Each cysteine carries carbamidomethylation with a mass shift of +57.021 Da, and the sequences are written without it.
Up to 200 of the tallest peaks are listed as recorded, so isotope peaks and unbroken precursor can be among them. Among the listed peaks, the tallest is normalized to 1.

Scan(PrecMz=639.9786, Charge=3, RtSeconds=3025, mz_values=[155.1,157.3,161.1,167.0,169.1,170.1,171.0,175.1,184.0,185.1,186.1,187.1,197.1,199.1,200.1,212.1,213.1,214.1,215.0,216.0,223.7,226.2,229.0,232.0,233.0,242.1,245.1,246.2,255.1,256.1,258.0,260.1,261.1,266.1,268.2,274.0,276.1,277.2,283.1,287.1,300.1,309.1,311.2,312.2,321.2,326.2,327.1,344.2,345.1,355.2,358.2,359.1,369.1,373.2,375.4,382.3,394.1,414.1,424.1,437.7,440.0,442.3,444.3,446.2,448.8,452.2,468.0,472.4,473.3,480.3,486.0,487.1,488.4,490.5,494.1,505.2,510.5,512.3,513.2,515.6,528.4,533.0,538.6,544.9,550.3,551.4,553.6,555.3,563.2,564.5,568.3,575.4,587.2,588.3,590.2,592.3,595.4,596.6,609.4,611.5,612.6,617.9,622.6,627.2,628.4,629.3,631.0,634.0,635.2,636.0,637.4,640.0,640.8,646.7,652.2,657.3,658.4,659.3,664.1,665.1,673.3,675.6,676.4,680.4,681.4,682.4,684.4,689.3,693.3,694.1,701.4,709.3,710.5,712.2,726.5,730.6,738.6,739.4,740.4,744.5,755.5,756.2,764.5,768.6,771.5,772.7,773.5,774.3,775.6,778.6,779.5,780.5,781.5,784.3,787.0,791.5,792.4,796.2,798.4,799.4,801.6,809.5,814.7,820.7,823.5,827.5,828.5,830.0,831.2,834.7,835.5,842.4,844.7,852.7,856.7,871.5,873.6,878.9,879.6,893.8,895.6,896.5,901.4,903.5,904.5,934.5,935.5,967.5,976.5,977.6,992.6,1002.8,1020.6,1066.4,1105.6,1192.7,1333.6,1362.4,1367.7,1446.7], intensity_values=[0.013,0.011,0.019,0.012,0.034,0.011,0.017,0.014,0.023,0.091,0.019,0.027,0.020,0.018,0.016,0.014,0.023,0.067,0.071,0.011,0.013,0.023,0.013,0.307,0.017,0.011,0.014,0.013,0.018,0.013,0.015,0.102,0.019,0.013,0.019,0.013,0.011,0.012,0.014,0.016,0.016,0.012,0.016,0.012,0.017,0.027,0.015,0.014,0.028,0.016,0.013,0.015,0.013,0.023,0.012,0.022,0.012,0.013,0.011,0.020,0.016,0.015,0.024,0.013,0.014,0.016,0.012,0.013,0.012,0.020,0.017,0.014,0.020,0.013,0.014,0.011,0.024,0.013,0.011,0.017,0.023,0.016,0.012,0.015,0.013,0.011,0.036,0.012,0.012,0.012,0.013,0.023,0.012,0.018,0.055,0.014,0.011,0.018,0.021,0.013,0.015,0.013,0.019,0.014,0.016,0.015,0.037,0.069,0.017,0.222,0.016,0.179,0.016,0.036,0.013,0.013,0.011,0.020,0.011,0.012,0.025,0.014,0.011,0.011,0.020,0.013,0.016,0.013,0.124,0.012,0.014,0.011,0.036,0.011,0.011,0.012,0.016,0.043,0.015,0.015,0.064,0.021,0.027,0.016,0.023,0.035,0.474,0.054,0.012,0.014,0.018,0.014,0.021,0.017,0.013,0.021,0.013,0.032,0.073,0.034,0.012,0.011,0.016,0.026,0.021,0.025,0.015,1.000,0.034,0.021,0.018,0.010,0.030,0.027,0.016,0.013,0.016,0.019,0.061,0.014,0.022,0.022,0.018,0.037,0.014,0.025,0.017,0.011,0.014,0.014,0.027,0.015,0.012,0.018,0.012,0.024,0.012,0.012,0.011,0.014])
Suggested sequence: STAIFFYCDRGTQRPV
Confidence: 0.85
PTMs: only the fixed ones | Molecular formula: C85H128N24O25S | Monoisotopic mass: 1916.9203 Da | Species: Homo sapiens | Peptide ends: one end was not made by the enzyme
Ions assigned:
- y2, 215.0
- y12^2+, 773.5
- y13^2+, 830.0
- b3, 260.1
- b4, 373.2
- b12^2+, 710.5
- a3, 232.0

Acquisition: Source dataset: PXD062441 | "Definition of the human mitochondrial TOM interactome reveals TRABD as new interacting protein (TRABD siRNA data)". Sample: Homo sapiens. Sample conditions: strain: HEK293 Flp-In T-REx; material: whole cell lysate; medium: SILAC DMEM high glucose with 10% dialyzed FBS; time: 72 h after siRNA transfection; silac mix: TRABD siRNA versus non-targeting siRNA. Proteins were subjected to digestion with trypsin. Instrument: Orbitrap Ascend, HCD. Fragment m/z values are accurate only to about 0.5.